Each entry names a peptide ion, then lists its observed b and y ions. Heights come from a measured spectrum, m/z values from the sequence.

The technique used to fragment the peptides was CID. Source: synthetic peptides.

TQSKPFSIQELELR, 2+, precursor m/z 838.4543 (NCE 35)
288.203 4 y2
317.146 3 b3
417.246 1 y3
445.241 2 b4
445.243 2 b8++
494.277 1 y8++
530.330 4 y4
542.293 1 b5
616.338 4 y10++
630.335 1 b11++
659.372 3 y5
689.362 2 b6
694.856 2 b12++
723.901 4 y12++
751.398 1 b13++
787.431 5 y6
889.478 3 b8
900.515 2 y7
987.547 5 y8
1017.536 1 b9
1134.615 2 y9
1146.579 3 b10
1231.668 100 y10
1259.663 3 b11
1359.763 3 y11
1388.706 5 b12
1446.795 7 y12
1501.790 1 b13

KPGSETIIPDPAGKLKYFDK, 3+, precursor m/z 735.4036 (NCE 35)
226.155 2 b2
262.140 2 y2
283.176 1 b3
357.195 1 b7++
370.208 1 b4
407.229 1 y6++
409.208 2 y3
462.263 1 b9++
471.276 1 y7++
499.251 2 b5
499.787 6 y8++
519.777 3 b10++
535.306 2 y9++
568.303 1 b11++
572.271 6 y4
583.832 100 y10++
600.299 2 b6
603.822 1 b12++
632.333 2 b13++
641.346 2 y11++
689.872 14 y12++
696.380 4 b14++
700.366 6 y5
713.383 15 b7
746.414 2 y13++
752.922 3 b15++
813.451 9 y6
816.970 4 b16++
826.467 26 b8
853.480 6 y15++
898.501 2 b17++
923.520 2 b9
941.545 3 y7
961.517 4 y17++
972.035 3 b18++
990.028 7 y18++
998.567 8 y8
1029.549 20 b19++
1038.547 91 b10
1038.554 91 y19++
1069.604 3 y9
1135.599 1 b11
1166.657 6 y10
1206.636 2 b12
1263.658 1 b13
1281.684 1 y11
1378.737 5 y12
1391.753 1 b14
1491.821 1 y13
1604.905 1 y14
1834.995 1 y16

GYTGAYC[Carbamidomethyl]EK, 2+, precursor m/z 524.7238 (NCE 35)
221.092 27 b2
276.155 7 y2
322.140 46 b3
335.647 1 y5++
364.158 1 y6++
379.161 5 b4
414.681 90 y7++
436.186 19 y3
450.198 33 b5
496.213 3 y8++
599.249 56 y4
613.262 15 b6
670.286 23 y5
727.308 88 y6
773.292 3 b7
828.356 100 y7
902.335 10 b8
991.419 1 y8

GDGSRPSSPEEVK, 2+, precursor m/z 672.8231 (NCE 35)
230.077 1 b3
246.181 16 y2
317.109 1 b4
375.224 6 y3
421.194 2 b9++
436.722 1 y8++
473.210 15 b5
550.236 14 b11++
558.288 4 y10++
570.263 1 b6
586.799 100 y11++
599.770 6 b12++
601.319 12 y5
657.295 8 b7
744.327 18 b8
775.383 2 y7
841.380 2 b9
872.436 21 y8
970.422 23 b10
1099.465 51 b11
1115.569 1 y10
1198.533 24 b12

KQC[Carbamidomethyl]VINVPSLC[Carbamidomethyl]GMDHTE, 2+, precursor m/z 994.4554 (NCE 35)
386.167 6 y3
417.191 2 b3
470.258 2 b8++
501.194 6 y4
516.260 6 b4
525.205 1 y9++
570.316 2 b10++
623.266 2 y11++
629.344 17 b5
632.234 2 y5
650.331 1 b11++
680.287 2 y12++
689.256 10 y6
743.387 12 b6
744.362 4 b13++
786.363 2 y14++
842.455 100 b7
849.287 21 y7
866.379 3 y15++
870.405 31 b15++
920.929 58 b16++
930.408 21 y16++
939.508 8 b8
962.371 60 y8

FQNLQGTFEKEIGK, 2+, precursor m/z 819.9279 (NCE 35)
276.134 27 b2
317.218 18 y3
390.177 25 b3
446.261 16 y4
476.261 3 y8++
503.261 19 b4
568.801 5 y10++
574.356 24 y5
597.301 4 b10++
625.343 5 y11++
631.320 10 b5
661.822 5 b11++
682.364 56 y12++
688.341 4 b6
703.398 15 y6
718.364 4 b12++
746.394 12 y13++
746.875 12 b13++
789.389 7 b7
850.467 20 y7
936.457 3 b8
951.515 18 y8
1008.536 100 y9
1065.500 7 b9
1136.595 41 y10
1193.595 5 b10
1249.679 23 y11
1322.638 24 b11
1363.722 33 y12
1435.722 43 b12
1491.780 1 y13
1492.743 7 b13

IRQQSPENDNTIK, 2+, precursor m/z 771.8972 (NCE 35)
260.197 6 y2
270.192 10 b2
355.701 1 b6++
361.245 7 y3
398.251 5 b3
420.222 1 b7++
475.287 39 y4
477.244 1 b8++
509.246 2 y9++
526.310 31 b4
534.757 3 b9++
573.275 3 y10++
590.314 7 y5
591.779 6 b10++
613.342 58 b5
637.305 1 y11++
642.302 25 b11++
698.844 9 b12++
704.357 22 y6
710.394 4 b6
715.355 4 y12++
833.400 2 y7
839.437 35 b7
930.453 34 y8
953.480 12 b8
1017.485 13 y9
1068.507 100 b9
1145.543 3 y10
1182.550 16 b10
1273.602 6 y11
1283.597 22 b11
1396.682 22 b12

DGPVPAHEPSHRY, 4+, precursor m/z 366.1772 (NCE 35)
159.085 1 y3+++
169.595 19 y2++
173.056 31 b2
182.081 15 y1
188.096 1 y4+++
220.447 1 y5+++
238.124 9 y3++
263.461 1 y6+++
281.640 4 y4++
309.147 19 y7+++
330.167 48 y5++
337.666 86 b7++
338.182 86 y2
365.177 10 y9+++
369.177 3 b4
375.509 2 b11+++
394.688 6 y6++
402.188 100 b8++
449.558 19 y12+++
463.217 79 y7++
466.230 66 b5
475.241 18 y3
494.230 3 b10++
498.736 38 y8++
537.267 1 b6
547.262 90 y9++
562.273 8 y4
596.797 2 y10++
645.323 1 y11++
659.326 26 y5
674.326 1 b7
788.369 4 y6
925.427 1 y7

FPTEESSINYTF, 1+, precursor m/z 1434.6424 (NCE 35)
430.197 1 y3
475.219 7 b4
544.240 39 y4
604.261 24 b5
657.324 6 y5
691.293 27 b6
744.356 14 y6
778.325 18 b7
831.388 5 y7
891.409 49 b8
960.431 10 y8
1005.452 51 b9
1089.474 9 y9
1168.516 100 b10
1190.521 7 y10
1269.563 60 b11
1287.574 9 y11

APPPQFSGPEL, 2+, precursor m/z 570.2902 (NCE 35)
169.097 1 b2
261.145 2 y2
266.150 6 b3
358.197 25 y3
363.203 3 b4
415.219 43 y4
491.261 100 b5
502.251 51 y5
638.330 59 b6
649.319 47 y6
725.362 37 b7
777.378 2 y7
782.383 36 b8
874.430 5 y8
879.436 4 b9
971.483 2 y9
1008.479 81 b10

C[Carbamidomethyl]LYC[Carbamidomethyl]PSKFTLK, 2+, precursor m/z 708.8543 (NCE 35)
260.197 6 y2
274.122 21 b2
361.245 5 y3
362.224 2 y6++
410.750 1 y7++
437.185 46 b3
455.202 3 b7++
490.765 8 y8++
508.313 12 y4
528.736 2 b8++
572.297 23 y9++
579.260 5 b9++
597.216 13 b4
628.839 10 y10++
635.802 4 b10++
636.408 7 y5
694.269 5 b5
723.440 3 y6
781.301 4 b6
820.493 100 y7
909.396 3 b7
980.523 58 y8
1056.464 5 b8
1143.587 53 y9
1157.512 12 b9
1256.671 1 y10
1270.596 17 b10

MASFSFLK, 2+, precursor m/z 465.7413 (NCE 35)
147.113 2 y1
203.085 27 b2
247.652 1 y4++
260.197 2 y2
290.117 4 b3
321.186 1 y5++
364.703 2 y6++
400.221 1 y7++
407.265 3 y3
437.185 6 b4
494.297 8 y4
524.217 1 b5
641.366 11 y5
671.286 1 b6
728.398 100 y6
784.370 3 b7
799.435 32 y7

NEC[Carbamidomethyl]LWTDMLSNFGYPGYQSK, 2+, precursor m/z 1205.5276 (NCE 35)
362.203 1 y3
404.123 1 b3
517.208 2 b4
525.267 2 y4
582.288 2 y5
624.288 1 y11++
679.341 100 y6
703.287 3 b5
746.350 1 y13++
804.334 2 b6
842.404 13 y7
854.388 1 y15++
899.426 28 y8
919.361 4 b7
947.427 1 y16++
1003.969 1 y17++
1046.494 15 y9
1050.402 4 b8
1083.985 7 y18++
1148.506 2 y19++
1160.537 14 y10
1163.486 16 b9
1247.569 32 y11
1250.518 4 b10
1360.653 10 y12
1364.561 4 b11
1491.694 7 y13
1511.629 16 b12
1568.651 6 b13
1606.721 9 y14
1707.768 11 y15
1731.714 41 b14
1828.767 1 b15
1885.788 1 b16
1893.848 6 y16

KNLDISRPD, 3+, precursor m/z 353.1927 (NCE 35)
122.076 1 b2++
134.045 2 y1
178.618 1 b3++
194.103 1 y3++
231.098 9 y2
236.132 10 b4++
237.619 26 y4++
243.145 1 b2
292.674 14 b5++
294.161 14 y5++
336.190 18 b6++
351.674 1 y6++
356.229 1 b3
387.199 22 y3
408.217 1 y7++
414.240 11 b7++
462.767 6 b8++
471.256 79 b4
474.231 100 y4
584.340 15 b5
587.315 7 y5
671.372 1 b6
702.342 1 y6